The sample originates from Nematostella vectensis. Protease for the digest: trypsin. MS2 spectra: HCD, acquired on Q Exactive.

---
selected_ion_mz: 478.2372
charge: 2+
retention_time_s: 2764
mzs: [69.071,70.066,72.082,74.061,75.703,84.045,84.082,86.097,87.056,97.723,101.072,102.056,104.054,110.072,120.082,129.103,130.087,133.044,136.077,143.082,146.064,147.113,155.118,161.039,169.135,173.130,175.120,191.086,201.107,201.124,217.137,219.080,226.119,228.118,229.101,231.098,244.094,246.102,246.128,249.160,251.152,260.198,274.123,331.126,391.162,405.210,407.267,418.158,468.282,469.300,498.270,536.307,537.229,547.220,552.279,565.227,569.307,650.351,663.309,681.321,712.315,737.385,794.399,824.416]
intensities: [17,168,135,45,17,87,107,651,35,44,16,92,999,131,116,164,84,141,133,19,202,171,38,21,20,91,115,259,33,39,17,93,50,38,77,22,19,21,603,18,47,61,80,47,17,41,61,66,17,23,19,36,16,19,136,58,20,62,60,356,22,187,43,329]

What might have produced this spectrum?
MSSNEFIK
Confidence: near certain, 99%
Competing matches: n/a

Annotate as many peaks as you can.
147.11,y1
260.20,y2
407.27,y3
536.31,y4
650.35,y5
737.39,y6
824.42,y7
219.08,b2
129.10,y1-H2O
130.09,y1-NH3
191.09,a2
244.09,int(NE)
331.13,int(SNE)
391.16,int(NEF)
418.16,int(SSNE)
84.05,imm(E-H2O)
84.08,imm(K-NH3)
86.10,imm(L/I)
87.06,imm(N)
102.06,imm(E)
104.05,imm(M)
120.08,imm(F)

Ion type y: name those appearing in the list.
y1, y2, y3, y4, y5, y6 and y7.

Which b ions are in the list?
b2.